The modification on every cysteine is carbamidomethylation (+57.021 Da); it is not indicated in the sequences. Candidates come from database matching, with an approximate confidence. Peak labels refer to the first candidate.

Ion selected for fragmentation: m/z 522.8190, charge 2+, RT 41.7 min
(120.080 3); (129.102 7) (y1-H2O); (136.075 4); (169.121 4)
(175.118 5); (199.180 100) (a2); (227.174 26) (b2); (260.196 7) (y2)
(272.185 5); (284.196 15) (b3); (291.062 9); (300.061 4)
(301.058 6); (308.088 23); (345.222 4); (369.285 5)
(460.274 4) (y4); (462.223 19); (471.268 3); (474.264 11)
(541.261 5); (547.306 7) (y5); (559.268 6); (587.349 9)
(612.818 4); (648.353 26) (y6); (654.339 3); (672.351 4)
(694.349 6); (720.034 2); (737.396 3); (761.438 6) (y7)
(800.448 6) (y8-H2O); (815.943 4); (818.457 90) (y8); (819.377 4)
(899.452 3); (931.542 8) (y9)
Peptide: LLGLTSAELK
Certainty: 0.99
Mods: none; Precursor error: +0.8 ppm; Matched intensity: 66%; Protein match: Acyl-CoA dehydrogenase (fadE23, I7G5N6)

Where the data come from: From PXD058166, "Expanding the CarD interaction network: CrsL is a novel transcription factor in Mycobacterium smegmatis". The sample was taken from Mycolicibacterium smegmatis. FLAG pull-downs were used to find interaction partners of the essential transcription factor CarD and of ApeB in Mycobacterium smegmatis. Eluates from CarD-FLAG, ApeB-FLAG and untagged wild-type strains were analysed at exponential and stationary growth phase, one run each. enzyme=trypsin. Data were collected with HCD fragmentation on Orbitrap Fusion Lumos.